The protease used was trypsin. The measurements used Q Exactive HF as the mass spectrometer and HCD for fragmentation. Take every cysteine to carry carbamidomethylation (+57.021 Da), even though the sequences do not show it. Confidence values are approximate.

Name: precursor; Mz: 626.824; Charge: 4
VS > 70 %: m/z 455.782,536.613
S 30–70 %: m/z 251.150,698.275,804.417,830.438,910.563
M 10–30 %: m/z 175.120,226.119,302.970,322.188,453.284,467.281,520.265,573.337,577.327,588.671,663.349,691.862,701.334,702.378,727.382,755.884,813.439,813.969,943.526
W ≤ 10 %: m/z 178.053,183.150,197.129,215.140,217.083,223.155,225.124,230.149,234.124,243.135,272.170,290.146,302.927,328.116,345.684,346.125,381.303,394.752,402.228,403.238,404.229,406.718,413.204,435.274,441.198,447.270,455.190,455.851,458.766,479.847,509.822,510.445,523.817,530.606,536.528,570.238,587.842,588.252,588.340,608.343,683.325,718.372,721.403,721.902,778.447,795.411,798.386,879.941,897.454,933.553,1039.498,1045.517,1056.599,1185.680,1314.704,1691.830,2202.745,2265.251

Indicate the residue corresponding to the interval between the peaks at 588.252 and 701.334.
The distance between the peaks is 113.082, which fits the residue mass of leucine or isoleucine (L/I), 113.084.

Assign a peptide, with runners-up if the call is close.
- ESELELPVPGAGGDGADPGLSKRPR (confidence 99%)

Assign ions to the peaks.
y(1)+ 175.120
int PV 197.129
y(5)+++ 215.140
b(2)+ 217.083
int EL-H2O 225.124
int PGA 226.119
int EL 243.135
y(2)+ 272.170
b(3)-H2O+ 328.116
b(3)+ 346.125
b(4)-H2O+ 441.198
y(8)-NH3++ 447.270
int PGAGGD 455.190
y(8)++ 455.782
y(17)+++ 536.613
b(5)-H2O+ 570.238
y(11)++ 577.327
b(5)+ 588.252
y(13)++ 663.349
b(6)-H2O+ 683.325
y(14)++ 691.862
b(6)+ 701.334
y(15)-H2O++ 718.372
y(15)++ 727.382
y(16)++ 755.884
y(17)-H2O++ 795.411
b(7)+ 798.386
y(17)++ 804.417
b(8)+ 897.454
y(8)+ 910.563
Probably co-isolated: LHAIKEQLIQEGLLDR/3 at m/z 626.03, with b(2)+ 251.150, y(2)+ 290.146, b(3)+ 322.188, b(4)+ 435.274, y(5)+ 573.337, y(6)+ 702.378, y(7)+ 830.438, b(8)+ 933.553, y(8)+ 943.526, y(9)+ 1056.599